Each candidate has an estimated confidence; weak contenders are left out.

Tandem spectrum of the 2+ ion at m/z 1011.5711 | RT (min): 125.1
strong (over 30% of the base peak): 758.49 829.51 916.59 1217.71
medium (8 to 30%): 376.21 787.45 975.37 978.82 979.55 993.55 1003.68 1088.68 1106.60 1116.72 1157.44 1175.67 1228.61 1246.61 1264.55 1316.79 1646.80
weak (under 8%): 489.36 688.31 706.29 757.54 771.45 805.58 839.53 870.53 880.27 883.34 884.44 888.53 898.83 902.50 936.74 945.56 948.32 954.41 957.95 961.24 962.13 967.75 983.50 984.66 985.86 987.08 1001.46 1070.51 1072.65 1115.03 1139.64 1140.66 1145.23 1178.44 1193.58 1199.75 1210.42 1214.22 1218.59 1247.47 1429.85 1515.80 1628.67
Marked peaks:
y1 376.21
y2 489.36
y5 758.49
y6 829.51
y7 916.59
y8 1003.68
y9 1116.72
y10 1217.71
y11 1316.79
y12 1429.85
b7 706.29
b11 1106.60
b12 1193.58
b13 1264.55
b17 1646.80
y10-H2O 1199.75
b7-H2O 688.31
b8-H2O 787.45
b9-H2O 888.53
b10-H2O 1001.46
b11-H2O 1088.68
b12-H2O 1175.67
b13-H2O 1246.61
b16-H2O 1515.80
y10 M+1 1218.59
b13-H2O M+1 1247.47
Ranked matches:
1) YEAAGTLVTLSSAPTAIK(+229.16) (99%)
Precursor mass error: +1.4 ppm
Explained intensity: 67%
Cleavages seen: 10 of 17
Taxon: Homo sapiens
Measured neutral mass: 2021.128 Da

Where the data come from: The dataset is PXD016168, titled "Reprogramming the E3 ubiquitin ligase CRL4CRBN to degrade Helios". Sample origin: Homo sapiens. Recorded for this sample: run type: fraction series; strain: Jurkat; material: cells; health: T-cell acute lymphoblastic leukemia cell line; time: 4 hours; tmt channels: vehicle (DMSO) x3, ALV1 1 µM, ALV2 1 µM; fraction: 3. The protease here was trypsin. How were the spectra acquired? On Orbitrap Fusion Lumos, using CID. The fragment scans are low resolution (about ±0.5 m/z).